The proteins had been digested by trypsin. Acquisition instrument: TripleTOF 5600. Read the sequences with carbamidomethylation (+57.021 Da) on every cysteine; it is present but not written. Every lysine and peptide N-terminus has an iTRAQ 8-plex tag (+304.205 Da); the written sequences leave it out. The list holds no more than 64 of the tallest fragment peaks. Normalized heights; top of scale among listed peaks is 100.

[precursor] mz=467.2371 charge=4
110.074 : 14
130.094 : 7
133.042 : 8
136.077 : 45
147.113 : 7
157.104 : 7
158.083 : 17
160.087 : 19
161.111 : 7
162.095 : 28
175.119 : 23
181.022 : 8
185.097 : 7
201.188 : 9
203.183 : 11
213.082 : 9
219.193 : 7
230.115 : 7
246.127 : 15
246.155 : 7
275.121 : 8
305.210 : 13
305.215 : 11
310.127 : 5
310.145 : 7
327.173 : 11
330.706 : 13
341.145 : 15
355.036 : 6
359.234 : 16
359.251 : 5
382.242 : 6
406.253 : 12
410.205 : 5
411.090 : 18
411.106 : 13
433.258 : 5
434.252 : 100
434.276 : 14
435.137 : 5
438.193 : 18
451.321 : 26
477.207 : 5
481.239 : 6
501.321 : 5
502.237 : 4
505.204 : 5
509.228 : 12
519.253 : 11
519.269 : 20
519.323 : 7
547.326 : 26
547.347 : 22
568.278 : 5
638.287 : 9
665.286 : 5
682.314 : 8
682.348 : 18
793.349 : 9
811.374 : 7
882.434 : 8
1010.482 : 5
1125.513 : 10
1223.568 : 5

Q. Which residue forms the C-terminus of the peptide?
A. Arginine, R.

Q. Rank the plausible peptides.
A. ELPPDQAEYCIAR (prob. 0.99)

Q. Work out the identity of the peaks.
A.
175.119 y1
246.155 y2
359.234 y3
519.269 y4
811.374 y6
1010.482 y8
1125.513 y9
434.252 b1
547.347 b2
502.237 y4-NH3
406.253 a1
341.145 internal PDQ
133.042 immonium C(cam)
136.077 immonium Y
305.210 intact tag

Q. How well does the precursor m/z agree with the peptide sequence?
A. The calculated m/z equals 467.2397; accordingly, the error equals -5.5 ppm.